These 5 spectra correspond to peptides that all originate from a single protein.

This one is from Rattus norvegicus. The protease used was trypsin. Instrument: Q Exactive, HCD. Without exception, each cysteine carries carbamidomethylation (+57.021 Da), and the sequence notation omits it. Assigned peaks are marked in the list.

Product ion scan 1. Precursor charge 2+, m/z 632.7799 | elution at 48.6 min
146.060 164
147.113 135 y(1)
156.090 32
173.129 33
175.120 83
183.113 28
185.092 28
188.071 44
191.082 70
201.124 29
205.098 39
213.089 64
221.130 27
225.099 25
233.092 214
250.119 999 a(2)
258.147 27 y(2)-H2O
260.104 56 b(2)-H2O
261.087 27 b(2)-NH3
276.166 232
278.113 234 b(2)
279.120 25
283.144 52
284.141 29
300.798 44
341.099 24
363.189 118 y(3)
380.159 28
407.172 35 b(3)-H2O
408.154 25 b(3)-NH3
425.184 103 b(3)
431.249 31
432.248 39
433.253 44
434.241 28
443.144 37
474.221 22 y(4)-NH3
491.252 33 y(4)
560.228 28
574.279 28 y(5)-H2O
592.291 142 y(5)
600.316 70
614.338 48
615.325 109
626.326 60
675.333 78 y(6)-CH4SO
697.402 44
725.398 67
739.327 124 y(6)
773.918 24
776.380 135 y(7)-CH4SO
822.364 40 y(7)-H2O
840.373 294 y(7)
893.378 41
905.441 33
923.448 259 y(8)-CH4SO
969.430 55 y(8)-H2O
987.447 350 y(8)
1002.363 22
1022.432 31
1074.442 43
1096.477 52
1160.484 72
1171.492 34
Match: NYFTM[Oxidation]TQSEK
Confidence: 0.99
Close rivals: -

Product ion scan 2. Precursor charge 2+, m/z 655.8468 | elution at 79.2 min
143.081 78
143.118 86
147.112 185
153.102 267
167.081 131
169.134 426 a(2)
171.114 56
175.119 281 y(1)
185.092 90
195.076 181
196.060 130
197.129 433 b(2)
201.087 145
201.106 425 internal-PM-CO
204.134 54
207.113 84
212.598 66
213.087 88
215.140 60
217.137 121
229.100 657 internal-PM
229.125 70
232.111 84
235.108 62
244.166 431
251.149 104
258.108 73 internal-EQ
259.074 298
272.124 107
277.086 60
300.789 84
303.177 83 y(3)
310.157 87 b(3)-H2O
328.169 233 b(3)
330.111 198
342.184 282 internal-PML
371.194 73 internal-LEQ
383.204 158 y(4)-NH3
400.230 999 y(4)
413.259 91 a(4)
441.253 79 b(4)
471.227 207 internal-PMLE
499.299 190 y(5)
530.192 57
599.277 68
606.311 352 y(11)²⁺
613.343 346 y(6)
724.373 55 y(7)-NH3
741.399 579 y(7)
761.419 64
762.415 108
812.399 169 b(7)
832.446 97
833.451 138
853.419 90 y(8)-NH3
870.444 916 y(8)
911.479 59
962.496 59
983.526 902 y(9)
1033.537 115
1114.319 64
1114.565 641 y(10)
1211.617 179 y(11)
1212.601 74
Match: VPMLEQNVPGAR
Confidence: 0.99
Close rivals: -

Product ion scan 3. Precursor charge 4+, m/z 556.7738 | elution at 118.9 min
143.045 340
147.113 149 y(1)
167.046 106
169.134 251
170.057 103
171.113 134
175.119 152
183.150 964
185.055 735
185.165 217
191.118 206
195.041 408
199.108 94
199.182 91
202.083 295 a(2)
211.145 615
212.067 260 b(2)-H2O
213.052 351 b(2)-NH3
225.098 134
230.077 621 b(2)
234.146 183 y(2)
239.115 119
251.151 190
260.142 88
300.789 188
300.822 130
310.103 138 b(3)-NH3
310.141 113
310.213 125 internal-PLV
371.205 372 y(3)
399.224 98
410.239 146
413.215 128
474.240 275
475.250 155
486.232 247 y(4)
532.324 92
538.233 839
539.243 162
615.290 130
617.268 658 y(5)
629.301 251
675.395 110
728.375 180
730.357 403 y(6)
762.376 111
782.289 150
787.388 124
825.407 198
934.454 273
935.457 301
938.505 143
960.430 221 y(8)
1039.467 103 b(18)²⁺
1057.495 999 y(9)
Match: DNPLVNYTHLPTEIMDHSK
Confidence: 0.99
Close rivals: -

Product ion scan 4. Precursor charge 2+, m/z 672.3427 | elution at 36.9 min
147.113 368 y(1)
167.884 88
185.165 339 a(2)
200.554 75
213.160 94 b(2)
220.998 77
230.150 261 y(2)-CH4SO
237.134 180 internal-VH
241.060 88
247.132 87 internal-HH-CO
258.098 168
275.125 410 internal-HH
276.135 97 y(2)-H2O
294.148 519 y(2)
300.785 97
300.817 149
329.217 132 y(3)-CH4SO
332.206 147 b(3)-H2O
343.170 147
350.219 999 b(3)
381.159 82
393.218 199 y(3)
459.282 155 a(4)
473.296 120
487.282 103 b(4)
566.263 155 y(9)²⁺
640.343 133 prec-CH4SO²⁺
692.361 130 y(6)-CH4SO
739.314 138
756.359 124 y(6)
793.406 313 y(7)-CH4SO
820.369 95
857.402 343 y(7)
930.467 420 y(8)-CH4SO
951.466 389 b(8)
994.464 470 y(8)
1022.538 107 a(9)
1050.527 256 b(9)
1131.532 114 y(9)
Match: IVHHTSFEVM[Oxidation]K
Confidence: 0.99
Close rivals: -

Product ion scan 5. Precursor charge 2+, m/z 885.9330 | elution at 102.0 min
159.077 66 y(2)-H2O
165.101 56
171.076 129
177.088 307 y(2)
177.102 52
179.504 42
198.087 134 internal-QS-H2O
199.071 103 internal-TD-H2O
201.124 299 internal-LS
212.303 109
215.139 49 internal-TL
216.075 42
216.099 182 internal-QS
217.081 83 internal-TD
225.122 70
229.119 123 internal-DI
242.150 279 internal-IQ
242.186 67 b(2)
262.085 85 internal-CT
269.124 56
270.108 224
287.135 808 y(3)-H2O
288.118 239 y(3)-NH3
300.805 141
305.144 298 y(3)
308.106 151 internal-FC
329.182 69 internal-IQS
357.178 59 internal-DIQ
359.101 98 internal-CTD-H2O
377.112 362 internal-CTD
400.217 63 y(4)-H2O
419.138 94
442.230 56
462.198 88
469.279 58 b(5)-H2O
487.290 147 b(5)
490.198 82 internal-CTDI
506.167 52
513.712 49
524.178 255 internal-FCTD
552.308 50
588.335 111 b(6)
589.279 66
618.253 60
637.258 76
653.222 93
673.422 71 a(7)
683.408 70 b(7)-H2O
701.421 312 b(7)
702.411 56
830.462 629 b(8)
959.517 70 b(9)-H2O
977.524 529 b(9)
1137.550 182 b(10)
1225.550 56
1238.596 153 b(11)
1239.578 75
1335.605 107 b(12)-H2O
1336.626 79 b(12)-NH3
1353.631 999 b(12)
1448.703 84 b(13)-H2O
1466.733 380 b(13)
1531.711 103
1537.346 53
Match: KLSGTTLEFCTDIQSA
Confidence: 0.99
Close rivals: -

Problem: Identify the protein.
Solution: Sulfotransferase 1B1 (Sult1b1, P52847).

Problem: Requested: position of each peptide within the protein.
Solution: VPMLEQNVPGAR (79-90), IVHHTSFEVMK (224-234), DNPLVNYTHLPTEIMDHSK (235-253), NYFTMTQSEK (267-276), KLSGTTLEFCTDIQSA (284-299).

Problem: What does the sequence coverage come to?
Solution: 68 of the 299 residues, or 23%.